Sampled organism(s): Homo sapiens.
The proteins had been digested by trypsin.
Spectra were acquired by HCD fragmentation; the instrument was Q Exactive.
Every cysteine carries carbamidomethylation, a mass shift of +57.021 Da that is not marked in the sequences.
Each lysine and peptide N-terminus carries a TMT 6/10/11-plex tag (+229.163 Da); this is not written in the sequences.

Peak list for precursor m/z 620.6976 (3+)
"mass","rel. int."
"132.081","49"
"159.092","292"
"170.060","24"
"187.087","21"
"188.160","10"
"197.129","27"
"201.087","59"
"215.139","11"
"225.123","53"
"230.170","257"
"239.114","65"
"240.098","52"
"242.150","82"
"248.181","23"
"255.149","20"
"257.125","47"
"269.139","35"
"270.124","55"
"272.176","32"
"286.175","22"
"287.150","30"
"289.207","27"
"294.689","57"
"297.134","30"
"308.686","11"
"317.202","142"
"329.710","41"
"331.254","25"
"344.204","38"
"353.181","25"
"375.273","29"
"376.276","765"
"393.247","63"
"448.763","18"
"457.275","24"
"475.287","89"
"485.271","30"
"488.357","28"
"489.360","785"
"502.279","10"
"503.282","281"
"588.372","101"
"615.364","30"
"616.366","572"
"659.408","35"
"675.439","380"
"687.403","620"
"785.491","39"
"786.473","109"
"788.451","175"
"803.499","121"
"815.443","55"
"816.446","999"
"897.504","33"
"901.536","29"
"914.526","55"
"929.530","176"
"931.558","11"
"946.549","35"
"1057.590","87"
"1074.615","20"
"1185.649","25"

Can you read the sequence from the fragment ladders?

Neutral precursor mass: 1859.071 Da, from m/z 620.6976 at charge 3+.

The y series is read from the C-terminus and starts from water plus a proton (19.018):
y1 376.276: +357.258 = K(+229.16)
y2 489.360: +113.084 = L/I
y3 675.439: +186.079 = W
y4 803.499: +128.060 = Q
y5 931.558: +128.059 = Q
Delta (MH+ - last y): 928.52 = a gap, left open

The b ions, taken from the N-terminus, build up from a proton (1.007):
b1 317.202: +316.195 = S with the terminal +229.16
b2 503.282: +186.080 = W
b3 616.366: +113.084 = L/I
b4 687.403: +71.037 = A
b5 816.446: +129.043 = E
b6 929.530: +113.084 = L/I
b7 1057.590: +128.060 = Q
b8 1185.649: +128.059 = Q
From the end of the b ladder to the whole peptide (MH+, less water): 656.42 = a gap, left open

Record: peptide SWLAELQQWLK, matched; mass 1859.071 Da, calculated. The ladders do not distinguish L from I.

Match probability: 99%
Peaks accounted for: 159.092 imm(W); 201.087 int AE; 230.170 cleaved tag; 242.150 int LQ; 257.125 int QQ; 289.207 a1+; 317.202 b1+; 329.710 y3-NH3++; 376.276 y1+; 475.287 a2+; 485.271 b2-H2O+; 489.360 y2+; 503.282 b2+; 588.372 a3+; 616.366 b3+; 659.408 a4+; 675.439 y3+; 687.403 b4+; 785.491 y4-H2O+; 786.473 y4-NH3+; 788.451 a5+; 803.499 y4+; 816.446 b5+; 901.536 a6+; 914.526 y5-NH3+; 929.530 b6+; 931.558 y5+; 1057.590 b7+; 1185.649 b8+